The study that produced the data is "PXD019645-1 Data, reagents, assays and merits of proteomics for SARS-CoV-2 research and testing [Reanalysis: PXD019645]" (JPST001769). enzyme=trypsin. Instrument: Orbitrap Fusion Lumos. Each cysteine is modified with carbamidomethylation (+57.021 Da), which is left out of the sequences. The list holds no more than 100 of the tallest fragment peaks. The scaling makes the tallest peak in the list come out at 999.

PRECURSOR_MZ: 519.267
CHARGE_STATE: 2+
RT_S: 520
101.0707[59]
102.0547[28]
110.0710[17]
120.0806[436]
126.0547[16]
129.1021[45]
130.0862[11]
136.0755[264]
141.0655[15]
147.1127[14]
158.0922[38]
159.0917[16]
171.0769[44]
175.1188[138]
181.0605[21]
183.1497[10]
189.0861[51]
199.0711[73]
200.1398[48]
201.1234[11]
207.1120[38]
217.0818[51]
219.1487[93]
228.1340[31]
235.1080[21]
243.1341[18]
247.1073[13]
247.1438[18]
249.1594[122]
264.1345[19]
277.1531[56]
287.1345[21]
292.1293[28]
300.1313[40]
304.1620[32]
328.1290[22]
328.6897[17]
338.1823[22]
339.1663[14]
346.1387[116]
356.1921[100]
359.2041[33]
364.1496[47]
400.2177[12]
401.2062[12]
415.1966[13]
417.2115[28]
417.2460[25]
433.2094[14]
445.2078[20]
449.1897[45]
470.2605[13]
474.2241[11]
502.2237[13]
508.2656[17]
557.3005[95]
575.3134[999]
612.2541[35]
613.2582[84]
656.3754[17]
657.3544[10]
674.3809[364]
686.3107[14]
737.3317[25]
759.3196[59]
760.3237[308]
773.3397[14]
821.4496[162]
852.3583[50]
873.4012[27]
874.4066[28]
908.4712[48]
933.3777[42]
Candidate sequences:
#1 ESFVGTLER (prob. 0.99)
Calculated mass: 1036.5189 Da
Cleavages seen: 6 of 8
Order not shown by the fragments: E1-S2, G5-T6
Peak labels: 102.0547 [a1] | 120.0806 [imm(F)] | 158.0922 [y1-NH3] | 175.1188 [y1] | 189.0861 [a2] | 199.0711 [b2-H2O] | 207.1120 [int(SF-CO)] | 217.0818 [b2] | 219.1487 [int(FV-CO)] | 235.1080 [int(SF)] | 243.1341 [int(LE)] | 247.1438 [int(FV)] | 287.1345 [y2-NH3] | 304.1620 [y2] | 328.6897 [y6-H2O^2] | 346.1387 [b3-H2O] | 364.1496 [b3] | 400.2177 [y3-NH3] | 417.2460 [y3] | 445.2078 [b4-H2O] | 502.2237 [b5-H2O] | 557.3005 [y5-H2O] | 575.3134 [y5] | 656.3754 [y6-H2O] | 657.3544 [y6-NH3] | 674.3809 [y6] | 821.4496 [y7]